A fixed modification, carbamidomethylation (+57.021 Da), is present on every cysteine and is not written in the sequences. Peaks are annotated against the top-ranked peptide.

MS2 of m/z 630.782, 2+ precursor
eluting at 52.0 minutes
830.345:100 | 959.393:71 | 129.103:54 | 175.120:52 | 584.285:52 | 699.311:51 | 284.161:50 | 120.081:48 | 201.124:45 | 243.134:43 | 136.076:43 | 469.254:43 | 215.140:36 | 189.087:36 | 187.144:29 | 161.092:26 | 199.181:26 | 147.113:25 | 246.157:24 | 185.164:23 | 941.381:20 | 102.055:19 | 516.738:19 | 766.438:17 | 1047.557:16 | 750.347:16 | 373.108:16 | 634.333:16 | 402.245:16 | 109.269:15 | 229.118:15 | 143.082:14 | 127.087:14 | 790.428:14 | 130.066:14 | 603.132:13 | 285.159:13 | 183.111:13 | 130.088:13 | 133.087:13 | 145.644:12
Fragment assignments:
mz,ion
102.055,imm E
120.081,imm F
161.092,a2
175.120,y1
187.144,TI-CO internal
189.087,b2
215.140,TI internal
243.134,IE internal
284.161,b3-H2O
469.254,y3
584.285,y4
699.311,y5
830.345,y6
941.381,y7-H2O
959.393,y7
Candidate: STIEMN[Deamidated]DFFR
Confidence: high, 99%
Modified residues: deamidation on N6
Elemental formula: C55H81N13O19S
Calculated monoisotopic mass: 1259.5492 Da
Matched intensity: 57%
Protein match: VWFD domain-containing protein (CAUS1442_LOCUS2812, A0A7R9WQ56)

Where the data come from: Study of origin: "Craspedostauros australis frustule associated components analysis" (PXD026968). The sample was sourced from Craspedostauros australis. Recorded for this sample: material: frustule (cell wall) extract. The digestion used trypsin. The data come from Q Exactive HF.